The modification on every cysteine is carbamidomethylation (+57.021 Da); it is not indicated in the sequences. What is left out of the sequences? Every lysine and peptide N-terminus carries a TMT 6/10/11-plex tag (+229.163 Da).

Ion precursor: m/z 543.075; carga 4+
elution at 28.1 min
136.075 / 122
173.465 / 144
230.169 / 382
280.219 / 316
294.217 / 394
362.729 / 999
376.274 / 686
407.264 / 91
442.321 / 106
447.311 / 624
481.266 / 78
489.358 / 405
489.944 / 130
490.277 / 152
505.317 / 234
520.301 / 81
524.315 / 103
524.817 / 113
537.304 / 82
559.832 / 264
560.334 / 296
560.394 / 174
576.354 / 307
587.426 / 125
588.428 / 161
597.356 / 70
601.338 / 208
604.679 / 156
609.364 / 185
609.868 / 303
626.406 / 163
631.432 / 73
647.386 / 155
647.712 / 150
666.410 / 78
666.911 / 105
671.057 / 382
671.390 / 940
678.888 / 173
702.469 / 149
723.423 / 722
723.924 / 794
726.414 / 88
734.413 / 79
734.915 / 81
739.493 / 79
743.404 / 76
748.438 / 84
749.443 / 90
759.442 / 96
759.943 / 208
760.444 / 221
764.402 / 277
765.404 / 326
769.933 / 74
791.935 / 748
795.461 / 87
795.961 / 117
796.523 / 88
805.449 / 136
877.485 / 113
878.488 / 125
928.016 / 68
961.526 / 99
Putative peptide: KPEYAAVLDAAIAK with a sodium ion in place of a proton (+21.982 Da) (unlocalised) (confidence 0.90)
Protein match: Transaldolase (CTHT_0013420, G0S1F6)
Protein positions: 46-59
Labelled peaks:
y1: 376.27
y2: 447.31
y3: 560.39
y4: 631.43
y5: 702.47
y10++: 597.36
y11++: 678.89
y12++: 743.40
y13++: 791.94
b1: 587.43
b1++: 294.22
b3++: 407.26
b5++: 524.32
b6++: 559.83
b7++: 609.36
b9++: 734.41
b10++: 769.93
b11++: 805.45
Imm-Y: 136.08
tag ion: 230.17
b5++ M+1: 524.82
b6++ M+1: 560.33
b9++ M+1: 734.92

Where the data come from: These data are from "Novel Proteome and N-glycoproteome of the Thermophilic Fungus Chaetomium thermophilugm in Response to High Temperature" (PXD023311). The material is from Thermochaetoides thermophila. The protein sample was treated with trypsin for digestion. The spectra come from Q Exactive Plus, and fragmentation was by HCD.